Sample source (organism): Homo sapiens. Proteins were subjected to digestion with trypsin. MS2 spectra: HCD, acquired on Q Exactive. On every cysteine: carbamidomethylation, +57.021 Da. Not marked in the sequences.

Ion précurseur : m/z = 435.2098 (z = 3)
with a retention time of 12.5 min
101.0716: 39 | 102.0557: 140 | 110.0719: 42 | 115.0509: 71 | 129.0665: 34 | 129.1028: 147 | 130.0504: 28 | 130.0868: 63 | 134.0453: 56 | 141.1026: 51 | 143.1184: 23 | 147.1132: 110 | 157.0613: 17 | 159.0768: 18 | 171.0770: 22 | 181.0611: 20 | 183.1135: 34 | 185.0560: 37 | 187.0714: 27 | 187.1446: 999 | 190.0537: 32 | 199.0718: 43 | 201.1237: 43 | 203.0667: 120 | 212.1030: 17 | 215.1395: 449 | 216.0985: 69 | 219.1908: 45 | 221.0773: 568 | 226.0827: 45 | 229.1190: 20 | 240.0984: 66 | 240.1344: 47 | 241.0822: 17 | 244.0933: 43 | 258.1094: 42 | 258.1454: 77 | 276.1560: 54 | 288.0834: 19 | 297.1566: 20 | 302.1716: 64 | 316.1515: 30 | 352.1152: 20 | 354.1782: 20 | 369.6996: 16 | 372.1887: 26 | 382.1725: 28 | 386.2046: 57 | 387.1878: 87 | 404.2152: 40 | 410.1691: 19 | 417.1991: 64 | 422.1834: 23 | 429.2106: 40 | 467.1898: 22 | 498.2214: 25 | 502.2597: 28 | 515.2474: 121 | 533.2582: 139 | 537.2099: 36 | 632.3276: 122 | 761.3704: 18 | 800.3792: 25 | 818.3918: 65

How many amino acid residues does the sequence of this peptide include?
10 residues long.

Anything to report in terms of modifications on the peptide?
Yes. On the peptide: a diglycine remnant of ubiquitin on K3.

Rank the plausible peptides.
1) NEK(gg)GEVEQEK 99%

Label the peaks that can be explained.
147.1132 is y1, 276.1560 is y2, 404.2152 is y3, 533.2582 is y4, 632.3276 is y5, 761.3704 is y6, 818.3918 is y7, 244.0933 is b2, 129.1028 is y1-H2O, 130.0868 is y1-NH3, 258.1454 is y2-H2O, 386.2046 is y3-H2O, 387.1878 is y3-NH3, 515.2474 is y4-H2O, 800.3792 is y7-H2O, 226.0827 is b2-H2O, 216.0985 is a2, 429.2106 is precursor-H2O(3+), 101.0716 is imm Q, 102.0557 is imm E

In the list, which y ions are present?
y1, y2, y3, y4, y5, y6 and y7.

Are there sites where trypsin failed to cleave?
No missed sites.

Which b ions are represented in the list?
b2.